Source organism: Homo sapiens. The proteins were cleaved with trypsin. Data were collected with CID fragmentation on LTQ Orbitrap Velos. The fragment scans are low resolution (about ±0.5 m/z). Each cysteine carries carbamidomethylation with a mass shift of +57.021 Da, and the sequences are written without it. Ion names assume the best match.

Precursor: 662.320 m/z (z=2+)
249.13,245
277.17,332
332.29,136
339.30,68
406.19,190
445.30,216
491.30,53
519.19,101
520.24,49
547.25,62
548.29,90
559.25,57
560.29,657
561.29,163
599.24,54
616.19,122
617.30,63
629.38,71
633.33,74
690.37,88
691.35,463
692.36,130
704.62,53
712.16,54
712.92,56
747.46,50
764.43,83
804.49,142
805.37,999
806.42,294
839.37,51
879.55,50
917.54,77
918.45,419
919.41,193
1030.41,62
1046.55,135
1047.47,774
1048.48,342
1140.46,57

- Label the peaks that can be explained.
  249.13 a2, 277.17 b2, 332.29 y2, 406.19 b3, 445.30 y3, 491.30 a4, 519.19 b4, 560.29 y4, 561.29 y4+i, 616.19 b5-NH3, 617.30 b5-NH3+i, 633.33 b5, 691.35 y5, 692.36 y5+i, 747.46 b6-NH3, 764.43 b6, 805.37 y6, 806.42 y6+i, 879.55 b7, 918.45 y7, 919.41 y7+i, 1030.41 y8-NH3, 1047.47 y8, 1048.48 y8+i

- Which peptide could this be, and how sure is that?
  FEELNMDLFR[+10.0083] (firm, 99%)